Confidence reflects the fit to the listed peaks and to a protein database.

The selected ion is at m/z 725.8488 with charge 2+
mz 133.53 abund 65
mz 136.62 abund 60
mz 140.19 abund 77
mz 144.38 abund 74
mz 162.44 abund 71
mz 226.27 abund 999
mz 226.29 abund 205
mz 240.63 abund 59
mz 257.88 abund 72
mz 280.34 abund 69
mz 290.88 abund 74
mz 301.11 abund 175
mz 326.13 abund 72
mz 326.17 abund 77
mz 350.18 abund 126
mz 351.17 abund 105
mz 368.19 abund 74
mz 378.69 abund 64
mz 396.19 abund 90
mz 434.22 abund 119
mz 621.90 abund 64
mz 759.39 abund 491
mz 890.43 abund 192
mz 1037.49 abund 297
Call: ENGIFMPLDDATK (confidence 90%)
Chemical formula: C63H99N15O22S; Matched intensity: 36%; Bond coverage: 5 of 12; Protein match: Eukaryotic translation initiation factor 3 subunit B (CHLRE_03g190100v5, A8IRV6); Organism: Chlamydomonas reinhardtii; Measured neutral mass: 1449.683 Da; Order taken from the database: E1-G3, P7-D9, D10-K13
What each peak is: y4 (434.22), y7 (759.39), y8 (890.43), y9 (1037.49), b3 (301.11), b4-18 (396.19)

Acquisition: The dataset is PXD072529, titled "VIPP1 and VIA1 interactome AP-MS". Species in the dataset: Synechocystis sp. PCC 6803 and Chlamydomonas reinhardtii. Sample conditions: extract: co-immunoprecipitation eluate, in-gel trypsin digest. The digest was prepared with trypsin. The data were collected using HCD fragmentation.